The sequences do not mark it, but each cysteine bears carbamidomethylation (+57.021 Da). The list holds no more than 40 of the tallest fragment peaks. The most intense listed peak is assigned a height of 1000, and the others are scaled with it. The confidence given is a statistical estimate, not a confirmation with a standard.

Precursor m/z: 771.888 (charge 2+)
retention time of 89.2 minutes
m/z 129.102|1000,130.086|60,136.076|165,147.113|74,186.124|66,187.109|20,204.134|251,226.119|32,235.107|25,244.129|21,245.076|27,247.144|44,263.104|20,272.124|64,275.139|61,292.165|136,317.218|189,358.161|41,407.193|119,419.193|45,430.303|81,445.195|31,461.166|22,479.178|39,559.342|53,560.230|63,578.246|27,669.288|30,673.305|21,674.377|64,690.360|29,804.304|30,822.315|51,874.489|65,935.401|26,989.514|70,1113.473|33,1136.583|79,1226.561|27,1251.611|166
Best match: YKDFDTVDEILGK [99%]
Mods: none
Elemental formula: C70H107N15O24
Bonds covered: 11 of 12
Measured neutral mass: 1541.761 Da
Residues the ladder does not order: T6-V7
Peaks accounted for:
y1-H2O	129.102
y1-NH3	130.086
Y immonium	136.076
y1	147.113
y2-H2O	186.124
y2-NH3	187.109
y2	204.134
internal-DF-CO	235.107
internal-KD	244.129
internal-DE	245.076
internal-DF	263.104
b2-NH3	275.139
b2	292.165
y3	317.218
internal-DEI	358.161
b3	407.193
y4	430.303
internal-TVDE	445.195
internal-DFDT	479.178
y5	559.342
b5	669.288
y6	674.377
y12²⁺	690.360
y8	874.489
y9	989.514
b9	1113.473
y10	1136.583
b10	1226.561
y11	1251.611

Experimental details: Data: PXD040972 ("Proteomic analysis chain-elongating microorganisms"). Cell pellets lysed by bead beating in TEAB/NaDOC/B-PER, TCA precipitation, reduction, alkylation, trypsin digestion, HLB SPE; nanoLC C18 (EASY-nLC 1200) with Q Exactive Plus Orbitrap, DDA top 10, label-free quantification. The proteins had been digested by trypsin. The fragments were produced by HCD.